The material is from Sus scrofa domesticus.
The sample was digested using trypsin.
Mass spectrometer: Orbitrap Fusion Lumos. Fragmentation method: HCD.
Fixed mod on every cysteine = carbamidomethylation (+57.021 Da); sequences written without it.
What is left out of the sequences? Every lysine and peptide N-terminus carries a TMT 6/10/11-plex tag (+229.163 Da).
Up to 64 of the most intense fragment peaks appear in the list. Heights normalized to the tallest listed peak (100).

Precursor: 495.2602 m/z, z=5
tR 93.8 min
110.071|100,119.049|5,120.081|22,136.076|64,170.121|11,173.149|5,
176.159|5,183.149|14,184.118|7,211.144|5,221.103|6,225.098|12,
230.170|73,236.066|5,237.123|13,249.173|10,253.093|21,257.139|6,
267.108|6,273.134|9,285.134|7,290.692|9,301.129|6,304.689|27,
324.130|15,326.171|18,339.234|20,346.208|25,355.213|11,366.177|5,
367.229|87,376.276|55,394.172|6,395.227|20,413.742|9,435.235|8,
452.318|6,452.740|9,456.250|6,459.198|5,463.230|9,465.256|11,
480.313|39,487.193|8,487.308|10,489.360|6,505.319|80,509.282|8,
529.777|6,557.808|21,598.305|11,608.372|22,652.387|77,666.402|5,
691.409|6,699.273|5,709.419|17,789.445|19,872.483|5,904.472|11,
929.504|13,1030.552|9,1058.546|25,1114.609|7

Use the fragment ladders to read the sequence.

Precursor m/z 495.2602 at 5+ works out to 2471.265 Da neutral mass.

The y series goes from the C-terminus, and its starting value is water plus a proton (19.018):
y1 376.276: +357.258 = K(+229.16)
y2 505.319: +129.043 = E
y3 652.387: +147.068 = F
y4 789.445: +137.058 = H
y5 904.472: +115.027 = D
y7 1114.609: +210.137 = possibly L/I + P (order not shown)
Delta (MH+ - last y): 1357.66 = a gap, not read here

Starting from a proton (1.007), the b series reads from the N-terminus:
b1 367.229: +366.222 = H with the terminal +229.16
b2 480.313: +113.084 = L/I
b3 608.372: +128.059 = Q
b4 709.419: +101.047 = T
b5 872.483: +163.064 = Y
b6 929.504: +57.021 = G
b7 1058.546: +129.042 = E

From b 1058.546, y 1114.609 and the neutral mass: 300.12 = possibly H + Y, or N + W (order not shown)

Putting the steps together: HLQTYGE[300.12 Da][210.137 Da]DHFEK. This is not a full sequence. Any L could be I.

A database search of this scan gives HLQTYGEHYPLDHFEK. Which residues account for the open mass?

The gap of 300.12 is HY, calculated 300.122.
The gap of 210.137 is PL, calculated 210.137.
Total: 2471.264 Da calculated, 2471.265 Da from the precursor.

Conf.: 99%
Ions assigned:
immonium H: 110.071
b1: 367.229
y2: 505.319
y3: 652.387
tag ion: 230.170
immonium Y: 136.076
y1: 376.276
b2: 480.313
b3²⁺: 304.689
b4-H2O²⁺: 346.208
b7: 1058.546
immonium F: 120.081
b3: 608.372
y7²⁺: 557.808
internal DH: 253.093
a1: 339.234
y4²⁺: 395.227
y4: 789.445
internal PLD: 326.171
b4: 709.419
internal GEH: 324.130
internal PL-CO: 183.149
b6: 929.504
internal DH-CO: 225.098
b6²⁺: 465.256
b8²⁺: 598.305
b4²⁺: 355.213
y5: 904.472
y2-H2O: 487.308
internal PLDH: 463.230
internal HY-CO: 273.134
y5²⁺: 452.740
a7: 1030.552
internal YGEH: 487.193
y6²⁺: 509.282
internal HF: 285.134
b1²⁺: 184.118
y7: 1114.609
b4-H2O: 691.409
internal HF-CO: 257.139
a2: 452.318
internal EH: 267.108
internal HY: 301.129
b7²⁺: 529.777
b6-H2O²⁺: 456.250
b5: 872.483
internal LDH: 366.177
internal PL: 211.144